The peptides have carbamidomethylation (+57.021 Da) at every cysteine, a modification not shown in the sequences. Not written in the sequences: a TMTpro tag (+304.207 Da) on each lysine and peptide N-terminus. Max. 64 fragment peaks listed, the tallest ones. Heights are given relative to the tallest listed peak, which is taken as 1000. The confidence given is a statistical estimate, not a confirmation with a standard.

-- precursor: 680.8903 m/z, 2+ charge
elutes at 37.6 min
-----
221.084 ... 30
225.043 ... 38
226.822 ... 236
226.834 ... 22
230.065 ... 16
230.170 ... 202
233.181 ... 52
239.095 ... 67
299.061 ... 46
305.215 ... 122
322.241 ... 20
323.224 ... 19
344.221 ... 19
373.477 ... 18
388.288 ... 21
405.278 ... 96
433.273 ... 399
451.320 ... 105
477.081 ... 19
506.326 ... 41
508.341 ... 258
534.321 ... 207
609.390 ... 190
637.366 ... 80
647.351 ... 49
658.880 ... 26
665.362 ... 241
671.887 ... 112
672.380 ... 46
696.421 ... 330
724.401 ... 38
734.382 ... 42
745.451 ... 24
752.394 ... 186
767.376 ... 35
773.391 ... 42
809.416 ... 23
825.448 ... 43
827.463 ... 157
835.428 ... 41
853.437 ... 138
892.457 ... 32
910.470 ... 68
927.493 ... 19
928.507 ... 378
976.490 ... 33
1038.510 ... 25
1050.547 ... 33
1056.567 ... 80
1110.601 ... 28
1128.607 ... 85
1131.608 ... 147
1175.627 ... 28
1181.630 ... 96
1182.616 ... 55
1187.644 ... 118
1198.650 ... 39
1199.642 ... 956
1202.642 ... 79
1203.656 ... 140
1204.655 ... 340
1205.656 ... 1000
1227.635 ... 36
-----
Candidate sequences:
1. QTMSTGK, probability 99%
Mods: only the fixed ones | Elemental formula: C45[13C]14H103N11[15N]4O18S | Monoisotopic mass: 1359.7677 Da | Backbone bonds with an ion: 6 of 6 | Source protein: Uncharacterized protein (Bd0401, Q6MQQ9) | Position in protein: 203-209
Peak identities: 451.320 [y(1)+], 508.341 [y(2)+], 609.390 [y(3)+], 696.421 [y(4)+], 827.463 [y(5)+], 928.507 [y(6)+], 433.273 [b(1)+], 534.321 [b(2)+], 665.362 [b(3)+], 752.394 [b(4)+], 853.437 [b(5)+], 910.470 [b(6)+], 647.351 [b(3)-H2O+], 734.382 [b(4)-H2O+], 835.428 [b(5)-H2O+], 892.457 [b(6)-H2O+], 405.278 [a(1)+], 506.326 [a(2)+], 637.366 [a(3)+], 724.401 [a(4)+], 825.448 [a(5)+], 671.887 [p-H2O++], 672.380 [p-NH3++], 305.215 [tag ion]

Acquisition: Derived from Bdellovibrio bacteriovorus HD100. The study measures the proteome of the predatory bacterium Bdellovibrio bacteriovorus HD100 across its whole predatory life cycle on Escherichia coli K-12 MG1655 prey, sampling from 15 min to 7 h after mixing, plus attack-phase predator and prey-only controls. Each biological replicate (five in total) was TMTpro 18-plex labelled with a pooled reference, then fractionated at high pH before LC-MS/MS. Sample details: strain: HD100 and K-12 MG1655; material: cell pellet; genotype: wild type; medium: Ca/HEPES buffer. Enzyme used for proteolysis: trypsin. Mass spectrometer: Orbitrap Fusion Lumos.